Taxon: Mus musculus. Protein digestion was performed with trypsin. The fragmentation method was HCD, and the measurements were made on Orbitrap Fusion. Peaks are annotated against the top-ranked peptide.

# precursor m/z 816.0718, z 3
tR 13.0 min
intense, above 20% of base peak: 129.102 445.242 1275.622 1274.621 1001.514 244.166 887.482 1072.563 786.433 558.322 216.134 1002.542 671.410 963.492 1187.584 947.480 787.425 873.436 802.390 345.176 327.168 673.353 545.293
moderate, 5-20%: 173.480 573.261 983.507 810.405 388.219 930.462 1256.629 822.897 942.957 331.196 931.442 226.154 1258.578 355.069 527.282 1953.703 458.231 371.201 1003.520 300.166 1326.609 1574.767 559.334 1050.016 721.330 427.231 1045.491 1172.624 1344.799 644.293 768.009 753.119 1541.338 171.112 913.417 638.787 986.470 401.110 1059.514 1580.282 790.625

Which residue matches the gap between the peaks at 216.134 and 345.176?
The step is 129.042; glutamate (E) has residue mass 129.043 and matches it.

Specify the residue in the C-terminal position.
The residue is lysine (K).

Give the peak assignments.
244.17 = y2 | 331.20 = y3 | 388.22 = y4 | 445.24 = y5 | 558.32 = y6 | 671.41 = y7 | 786.43 = y8 | 887.48 = y9 | 1001.51 = y10 | 1072.56 = y11 | 1187.58 = y12 | 1274.62 = y13 | 822.90 = y16²⁺ | 216.13 = b2 | 345.18 = b3 | 545.29 = b5 | 673.35 = b6 | 802.39 = b7 | 873.44 = b8 | 930.46 = b9 | 129.10 = y1-H2O | 226.15 = y2-H2O | 427.23 = y5-H2O | 983.51 = y10-H2O | 1256.63 = y13-H2O | 942.96 = y18-NH3²⁺ | 327.17 = b3-H2O | 527.28 = b5-H2O | 913.42 = b9-NH3 | 1050.02 = b20-NH3²⁺ | 810.41 = precursor-NH3³⁺ | 171.11 = int(IG) | 300.17 = int(GK[GG]) | 371.20 = int(AGK[GG]) | 1275.62 = y13+i

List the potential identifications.
SKESLQEAGK[GG]SDANTDLIGGSPK, firm, 99%

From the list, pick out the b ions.
b2, b3, b5, b6, b7, b8 and b9.

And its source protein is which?
Monocarboxylate transporter 1 (Slc16a1, P53986), residues 210 to 232.

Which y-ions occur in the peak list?
y2, y3, y4, y5, y6, y7, y8, y9, y10, y11, y12, y13 and y16.